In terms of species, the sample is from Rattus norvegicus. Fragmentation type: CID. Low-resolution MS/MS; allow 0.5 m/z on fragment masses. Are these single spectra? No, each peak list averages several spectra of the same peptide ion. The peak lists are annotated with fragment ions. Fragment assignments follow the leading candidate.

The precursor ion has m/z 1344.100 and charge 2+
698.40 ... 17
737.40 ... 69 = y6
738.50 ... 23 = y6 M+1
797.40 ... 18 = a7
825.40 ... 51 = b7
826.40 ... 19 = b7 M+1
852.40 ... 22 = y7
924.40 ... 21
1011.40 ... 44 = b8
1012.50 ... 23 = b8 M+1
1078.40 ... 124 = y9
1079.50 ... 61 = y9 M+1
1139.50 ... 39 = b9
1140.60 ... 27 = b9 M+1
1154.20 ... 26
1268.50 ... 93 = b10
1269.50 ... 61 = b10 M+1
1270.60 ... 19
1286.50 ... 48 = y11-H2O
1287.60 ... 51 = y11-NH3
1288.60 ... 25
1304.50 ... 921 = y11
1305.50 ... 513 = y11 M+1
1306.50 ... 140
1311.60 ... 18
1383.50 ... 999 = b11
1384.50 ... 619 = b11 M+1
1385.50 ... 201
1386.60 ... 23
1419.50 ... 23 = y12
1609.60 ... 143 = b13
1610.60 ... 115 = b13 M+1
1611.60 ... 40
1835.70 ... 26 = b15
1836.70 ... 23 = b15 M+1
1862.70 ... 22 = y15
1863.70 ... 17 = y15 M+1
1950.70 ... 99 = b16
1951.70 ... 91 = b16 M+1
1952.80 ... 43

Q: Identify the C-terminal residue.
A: Lysine [K].

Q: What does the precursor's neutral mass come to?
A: Multiplying (m/z − 1.00728) by 2 gives a neutral mass of 2686.185 Da.

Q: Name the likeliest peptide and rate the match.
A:
1. Q[Gln->pyro-Glu]REPTMVWQEDPEPEDENLYAK (prob. 0.99)

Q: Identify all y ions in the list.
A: y6, y7, y9, y11, y12 and y15.